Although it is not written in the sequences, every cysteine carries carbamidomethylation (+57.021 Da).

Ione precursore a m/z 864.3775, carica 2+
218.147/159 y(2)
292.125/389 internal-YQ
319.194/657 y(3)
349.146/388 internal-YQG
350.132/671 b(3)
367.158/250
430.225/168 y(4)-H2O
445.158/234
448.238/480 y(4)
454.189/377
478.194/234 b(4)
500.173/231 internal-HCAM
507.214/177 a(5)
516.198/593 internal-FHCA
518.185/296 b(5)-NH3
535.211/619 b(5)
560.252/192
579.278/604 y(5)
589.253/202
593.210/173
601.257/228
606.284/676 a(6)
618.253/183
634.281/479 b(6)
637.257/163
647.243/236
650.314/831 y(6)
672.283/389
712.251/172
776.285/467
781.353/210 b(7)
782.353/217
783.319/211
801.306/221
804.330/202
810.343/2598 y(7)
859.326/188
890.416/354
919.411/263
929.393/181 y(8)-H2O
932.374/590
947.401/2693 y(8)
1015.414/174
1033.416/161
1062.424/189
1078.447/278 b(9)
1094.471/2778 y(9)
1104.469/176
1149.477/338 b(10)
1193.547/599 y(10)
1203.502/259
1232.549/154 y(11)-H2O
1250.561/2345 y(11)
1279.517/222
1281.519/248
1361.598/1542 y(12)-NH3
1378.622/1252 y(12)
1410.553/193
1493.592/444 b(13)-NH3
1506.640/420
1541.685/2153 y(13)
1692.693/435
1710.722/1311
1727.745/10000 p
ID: GEYQGVFHCAMETAK
Estimated confidence: confident, 99%
Runners-up: none in contention
Cleavages seen: 12 of 14; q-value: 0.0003; Protein: Mitochondrial dicarboxylate carrier (Slc25a10, Q9QZD8); Order taken from the database: G1-E2, A14-K15

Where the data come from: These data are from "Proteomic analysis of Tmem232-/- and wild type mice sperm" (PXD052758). Organism: Mus musculus. Conditions of this sample: material: sperm from caudal epididymis; time: 8 weeks old; multiplexed genotypes: Tmem232 knockout and wild type. Protease: trypsin. MS used: timsTOF Pro. Charge deconvolution was applied to those fragments whose charge was readable.